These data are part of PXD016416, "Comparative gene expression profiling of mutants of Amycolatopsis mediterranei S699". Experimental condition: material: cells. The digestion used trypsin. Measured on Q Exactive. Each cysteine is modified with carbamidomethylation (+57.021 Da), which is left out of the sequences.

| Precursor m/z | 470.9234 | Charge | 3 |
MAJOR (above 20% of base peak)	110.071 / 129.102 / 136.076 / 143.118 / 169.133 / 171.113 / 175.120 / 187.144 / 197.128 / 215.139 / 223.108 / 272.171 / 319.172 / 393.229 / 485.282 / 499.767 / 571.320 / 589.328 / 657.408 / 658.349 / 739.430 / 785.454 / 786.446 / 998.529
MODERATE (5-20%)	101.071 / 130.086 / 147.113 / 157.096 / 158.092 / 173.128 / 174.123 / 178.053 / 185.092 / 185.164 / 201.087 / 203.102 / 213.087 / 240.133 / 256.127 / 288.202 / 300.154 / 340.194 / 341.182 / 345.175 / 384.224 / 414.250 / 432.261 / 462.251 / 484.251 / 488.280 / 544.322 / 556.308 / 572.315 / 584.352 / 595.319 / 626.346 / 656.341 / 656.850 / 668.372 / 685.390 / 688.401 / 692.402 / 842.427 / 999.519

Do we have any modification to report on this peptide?
No reportable modification.

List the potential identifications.
* VAELPDKSPGELR (0.99)

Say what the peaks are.
143.118 -> a2; 158.092 -> y1-NH3; 171.113 -> b2; 175.120 -> y1; 288.202 -> y2; 300.154 -> b3; 341.182 -> PDK internal; 499.767 -> y9++; 556.308 -> y10++; 571.320 -> y5; 656.341 -> y12++; 658.349 -> y6; 786.446 -> y7; 998.529 -> y9

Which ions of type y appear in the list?
y1, y2, y5, y6, y7, y9, y10 and y12.